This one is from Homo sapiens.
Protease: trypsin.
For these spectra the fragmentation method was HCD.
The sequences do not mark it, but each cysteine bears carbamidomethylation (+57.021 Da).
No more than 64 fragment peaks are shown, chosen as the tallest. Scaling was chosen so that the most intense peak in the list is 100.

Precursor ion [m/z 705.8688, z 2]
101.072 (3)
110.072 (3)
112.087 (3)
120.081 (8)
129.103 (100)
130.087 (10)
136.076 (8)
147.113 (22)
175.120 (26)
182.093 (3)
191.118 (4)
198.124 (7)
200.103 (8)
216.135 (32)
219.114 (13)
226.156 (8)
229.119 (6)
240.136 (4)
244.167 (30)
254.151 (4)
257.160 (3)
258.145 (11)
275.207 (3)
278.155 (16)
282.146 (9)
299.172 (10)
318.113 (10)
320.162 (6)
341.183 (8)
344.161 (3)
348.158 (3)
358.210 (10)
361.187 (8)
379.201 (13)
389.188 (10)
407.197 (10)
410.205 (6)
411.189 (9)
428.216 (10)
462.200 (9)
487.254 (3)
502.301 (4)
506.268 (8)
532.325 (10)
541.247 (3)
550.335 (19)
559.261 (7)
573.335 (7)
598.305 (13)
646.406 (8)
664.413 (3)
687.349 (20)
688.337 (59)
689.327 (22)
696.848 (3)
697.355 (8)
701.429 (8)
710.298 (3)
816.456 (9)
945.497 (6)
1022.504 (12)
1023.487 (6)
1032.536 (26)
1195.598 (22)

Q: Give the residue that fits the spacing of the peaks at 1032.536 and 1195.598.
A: With a residue mass of 163.063, tyrosine (Y) matches the gap of 163.062.

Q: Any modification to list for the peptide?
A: No, nothing to report.

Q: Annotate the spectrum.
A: imm Q = 101.072, y1-H2O = 129.103, y1-NH3 = 130.087, imm Y = 136.076, y1 = 147.113, b2-H2O = 198.124, b2 = 216.135, y2-H2O = 257.160, y2-NH3 = 258.145, internal ANL = 299.172, b3-H2O = 361.187, b3 = 379.201, b7-NH3++ = 411.189, y4 = 502.301, y5 = 573.335, y10++ = 598.305, parent-H2O++ = 696.848, parent-NH3++ = 697.355, y6 = 701.429, b6 = 710.298, y7 = 816.456, y8 = 945.497, b9 = 1023.487, y9 = 1032.536, y10 = 1195.598

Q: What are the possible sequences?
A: SKYSEDKANLQK (confidence 99%)

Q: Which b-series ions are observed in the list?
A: b2, b3, b6 and b9.

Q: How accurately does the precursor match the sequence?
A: Error +5.7 ppm vs. calculated m/z 705.8648.

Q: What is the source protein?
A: GRIP and coiled-coil domain-containing protein 2 (GCC2, Q8IWJ2), residues 143 to 154.

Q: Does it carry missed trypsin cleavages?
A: Missed cleavages: 2; C-terminal to K2 and K7.